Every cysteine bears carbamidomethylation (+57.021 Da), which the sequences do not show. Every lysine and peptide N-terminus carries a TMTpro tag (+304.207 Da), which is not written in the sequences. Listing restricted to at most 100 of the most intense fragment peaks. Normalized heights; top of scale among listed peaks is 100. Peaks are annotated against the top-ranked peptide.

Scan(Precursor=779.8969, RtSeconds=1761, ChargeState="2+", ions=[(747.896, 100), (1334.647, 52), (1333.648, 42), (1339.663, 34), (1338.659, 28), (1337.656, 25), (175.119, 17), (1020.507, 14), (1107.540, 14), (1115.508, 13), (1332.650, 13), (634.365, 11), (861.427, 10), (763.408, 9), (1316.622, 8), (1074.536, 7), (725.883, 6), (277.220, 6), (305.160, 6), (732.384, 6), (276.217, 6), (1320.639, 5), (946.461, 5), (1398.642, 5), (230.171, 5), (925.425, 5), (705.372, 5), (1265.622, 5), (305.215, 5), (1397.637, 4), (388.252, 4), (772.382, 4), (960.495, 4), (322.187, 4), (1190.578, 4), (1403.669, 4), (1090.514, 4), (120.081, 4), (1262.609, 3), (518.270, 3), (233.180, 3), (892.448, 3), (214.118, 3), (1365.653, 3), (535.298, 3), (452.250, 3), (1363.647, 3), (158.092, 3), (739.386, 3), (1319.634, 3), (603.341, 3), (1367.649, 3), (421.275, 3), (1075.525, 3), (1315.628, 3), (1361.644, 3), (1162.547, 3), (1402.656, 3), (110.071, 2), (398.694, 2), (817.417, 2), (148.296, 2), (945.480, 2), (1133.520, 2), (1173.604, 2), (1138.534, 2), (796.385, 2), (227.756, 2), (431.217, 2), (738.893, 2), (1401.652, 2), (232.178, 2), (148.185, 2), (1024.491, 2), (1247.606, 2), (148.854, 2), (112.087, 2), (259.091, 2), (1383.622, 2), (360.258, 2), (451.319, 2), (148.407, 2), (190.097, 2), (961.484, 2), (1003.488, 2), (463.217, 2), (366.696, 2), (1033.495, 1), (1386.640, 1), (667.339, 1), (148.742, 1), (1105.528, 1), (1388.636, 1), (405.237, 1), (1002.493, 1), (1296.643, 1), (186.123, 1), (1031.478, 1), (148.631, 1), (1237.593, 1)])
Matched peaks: 747.896 prec-64^2 | 175.119 y1 | 1020.507 y8 | 1107.540 y9 | 634.365 y5 | 861.427 b5-64 | 763.408 y6 | 1074.536 b7-64 | 305.160 y2-17 | 732.384 b4-64 | 925.425 b5 | 305.215 whole tag | 960.495 b6-64 | 322.187 y2 | 1090.514 y9-17 | 120.081 imm. F | 518.270 y4-17 | 892.448 y7 | 535.298 y4 | 452.250 b1 | 158.092 y1-17 | 603.341 b3-64 | 1367.649 b9-17 | 1173.604 b8-64 | 1138.534 b7 | 796.385 b4 | 1024.491 b6 | 112.087 imm. R-17 | 1003.488 y8-17 | 667.339 b3 | 1002.493 y8-18 | 1237.593 b8
Peptide: M(ox)SQEEVNVFR (prob. 99%)
Elemental formula: C60[13C]7H108N16[15N]2O22S; Monoisotopic mass: 1557.7782 Da; Matched intensity: 40%; Bonds covered: 9 of 9; Organism: Homo sapiens; Residues whose order the peaks leave open: none

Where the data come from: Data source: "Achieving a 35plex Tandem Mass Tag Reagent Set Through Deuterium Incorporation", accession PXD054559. The specimen is from Homo sapiens. Sample details: material: cells. The protease used was trypsin. Peptide fragmentation: HCD.